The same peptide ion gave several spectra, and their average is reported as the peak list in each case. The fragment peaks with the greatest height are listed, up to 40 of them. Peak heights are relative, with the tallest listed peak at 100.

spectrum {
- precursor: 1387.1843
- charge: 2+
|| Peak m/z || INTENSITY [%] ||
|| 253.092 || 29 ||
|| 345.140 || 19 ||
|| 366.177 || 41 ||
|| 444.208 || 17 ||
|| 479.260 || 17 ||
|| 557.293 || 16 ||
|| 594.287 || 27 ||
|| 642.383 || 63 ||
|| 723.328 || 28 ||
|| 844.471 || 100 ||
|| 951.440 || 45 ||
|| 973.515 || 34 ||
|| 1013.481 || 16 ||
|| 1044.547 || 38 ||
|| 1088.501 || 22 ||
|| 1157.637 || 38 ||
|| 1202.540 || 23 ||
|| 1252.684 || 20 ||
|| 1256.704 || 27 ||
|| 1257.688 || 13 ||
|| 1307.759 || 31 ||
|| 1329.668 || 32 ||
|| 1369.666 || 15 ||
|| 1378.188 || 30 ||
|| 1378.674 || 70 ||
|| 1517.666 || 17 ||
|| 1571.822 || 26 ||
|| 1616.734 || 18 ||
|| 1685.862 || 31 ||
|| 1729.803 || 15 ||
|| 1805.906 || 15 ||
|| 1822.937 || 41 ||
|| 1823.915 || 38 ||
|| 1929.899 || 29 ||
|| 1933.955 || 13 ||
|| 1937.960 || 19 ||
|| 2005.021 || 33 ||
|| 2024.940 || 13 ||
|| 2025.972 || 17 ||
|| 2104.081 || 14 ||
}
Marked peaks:
m/z 253.092: b2
m/z 366.177: b3
m/z 479.260: b4
m/z 594.287: b5
m/z 723.328: b6
m/z 844.471: y7
m/z 951.440: b8
m/z 973.515: y8
m/z 1044.547: y9
m/z 1088.501: b9
m/z 1157.637: y10
m/z 1202.540: b10
m/z 1256.704: y11
m/z 1257.688: y11 M+1
m/z 1329.668: y22++
m/z 1378.188: precursor-H2O++
m/z 1378.674: precursor-NH3++
m/z 1517.666: b12
m/z 1571.822: y13
m/z 1616.734: b13
m/z 1685.862: y14
m/z 1729.803: b14
m/z 1805.906: y15-NH3
m/z 1822.937: y15
m/z 1823.915: y15 M+1
m/z 1929.899: b16
m/z 1937.960: y16
Top hit: DHLLDELDHNWEVLAEPIQTVMR (99%)
PTMs: none
Chemical formula: C122H189N33O39S
Protein: Adenylosuccinate lyase (purB, P0AB89)
Species: Escherichia coli
Order taken from the database: W11-E12, P17-R23

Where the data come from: This sample is of Escherichia coli origin. Fragmentation was carried out by HCD.